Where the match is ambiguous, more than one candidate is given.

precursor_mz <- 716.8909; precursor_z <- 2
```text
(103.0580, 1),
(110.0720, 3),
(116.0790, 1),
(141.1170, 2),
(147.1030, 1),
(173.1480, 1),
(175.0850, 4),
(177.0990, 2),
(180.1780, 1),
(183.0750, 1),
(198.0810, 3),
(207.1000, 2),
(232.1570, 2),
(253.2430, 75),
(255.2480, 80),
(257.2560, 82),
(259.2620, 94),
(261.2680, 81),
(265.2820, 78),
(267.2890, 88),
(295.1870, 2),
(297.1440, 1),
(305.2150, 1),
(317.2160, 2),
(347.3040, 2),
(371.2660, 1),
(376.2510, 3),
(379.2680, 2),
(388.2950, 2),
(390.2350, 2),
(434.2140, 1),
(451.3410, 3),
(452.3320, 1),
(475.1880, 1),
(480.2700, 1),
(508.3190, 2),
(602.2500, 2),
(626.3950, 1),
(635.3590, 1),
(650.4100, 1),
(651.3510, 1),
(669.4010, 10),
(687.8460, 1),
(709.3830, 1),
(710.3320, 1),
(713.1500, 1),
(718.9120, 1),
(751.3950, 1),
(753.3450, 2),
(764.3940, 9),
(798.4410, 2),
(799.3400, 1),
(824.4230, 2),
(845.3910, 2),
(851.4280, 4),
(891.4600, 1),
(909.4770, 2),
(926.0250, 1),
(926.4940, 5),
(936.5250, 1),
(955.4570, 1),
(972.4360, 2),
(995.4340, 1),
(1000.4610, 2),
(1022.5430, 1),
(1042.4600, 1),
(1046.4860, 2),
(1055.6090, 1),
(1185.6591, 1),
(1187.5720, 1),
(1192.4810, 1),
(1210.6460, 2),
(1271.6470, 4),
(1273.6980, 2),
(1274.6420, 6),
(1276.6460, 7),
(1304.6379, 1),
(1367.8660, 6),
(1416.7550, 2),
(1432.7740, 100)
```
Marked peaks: [(669.4010, "y3 +SMK[TMTpro]"), (798.4410, "y4 +E"), (926.4940, "y5 +Q"), (376.2510, "b1 +[TMTpro]-A"), (635.3590, "b3 +MQ"), (764.3940, "b4 +E"), (851.4280, "b5 +S"), (909.4770, "y5-NH3"), (1432.7740, "precursor"), (305.2150, "intact tag")]
Leading candidate: [TMTpro]-AMQESMK[TMTpro]
How sure: strong, 90%
Other possibilities: none close
Molecular formula: C48[13C]14H107N11[15N]4O18S2; Calculated mass: 1431.7711 Da; Precursor error: -2.7 ppm; Explained intensity: 16%; From protein: Acyl-CoA-binding domain-containing protein 4 isoform X1 (Acbd4, A0A9J7KBK2); Position in protein: 271-277; Organism: Cricetulus griseus; Observed mass: 1431.767 Da; Residues the ladder does not order: M6-K7

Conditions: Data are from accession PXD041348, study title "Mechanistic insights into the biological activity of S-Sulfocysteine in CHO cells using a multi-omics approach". Derived from Cricetulus griseus. enzyme=trypsin. Acquisition instrument: timsTOF Pro.